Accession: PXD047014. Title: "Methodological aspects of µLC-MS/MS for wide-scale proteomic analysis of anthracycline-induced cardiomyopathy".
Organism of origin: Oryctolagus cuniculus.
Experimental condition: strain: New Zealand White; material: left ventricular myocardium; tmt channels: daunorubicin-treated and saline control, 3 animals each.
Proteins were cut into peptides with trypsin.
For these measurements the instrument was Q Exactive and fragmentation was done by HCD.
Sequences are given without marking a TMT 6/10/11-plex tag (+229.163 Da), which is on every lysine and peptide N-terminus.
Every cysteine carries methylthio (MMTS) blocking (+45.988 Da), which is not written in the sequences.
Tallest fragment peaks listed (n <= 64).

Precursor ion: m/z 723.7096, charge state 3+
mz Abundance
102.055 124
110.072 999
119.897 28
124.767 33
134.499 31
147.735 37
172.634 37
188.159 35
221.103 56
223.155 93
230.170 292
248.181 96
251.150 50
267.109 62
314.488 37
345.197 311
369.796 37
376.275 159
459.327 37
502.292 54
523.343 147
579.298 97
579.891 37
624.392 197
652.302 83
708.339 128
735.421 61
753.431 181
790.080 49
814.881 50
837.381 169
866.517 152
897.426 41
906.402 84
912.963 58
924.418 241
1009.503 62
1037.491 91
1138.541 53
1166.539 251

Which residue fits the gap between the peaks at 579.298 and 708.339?
The step is 129.041; glutamate (E) has residue mass 129.043 and matches it.

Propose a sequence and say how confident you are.
N[+0.9840]AYEESLEHLETFK
Conf.: almost certain

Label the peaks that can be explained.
{"110.072": "Imm-H", "345.197": "b1", "230.170": "whole tag", "1166.539": "b8", "924.418": "b6", "624.392": "y3", "753.431": "y4", "837.381": "b5", "376.275": "y1", "866.517": "y5", "523.343": "y2", "708.339": "b4", "102.055": "Imm-E", "579.298": "b3", "223.155": "int HL-CO", "1037.491": "b7", "906.402": "b6-H2O", "652.302": "b9²⁺", "1009.503": "a7", "267.109": "int EH", "735.421": "y4-H2O", "912.963": "y13²⁺", "502.292": "y6²⁺", "1138.541": "a8", "814.881": "b12-H2O²⁺", "251.150": "int HL", "897.426": "b13²⁺"}

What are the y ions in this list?
y1, y2, y3, y4, y5, y6 and y13.

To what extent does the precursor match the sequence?
We calculate m/z 723.7087, so the error is +1.2 ppm.

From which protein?
Myosin-7 (MYH7, G1TW48), residues 1486 to 1499.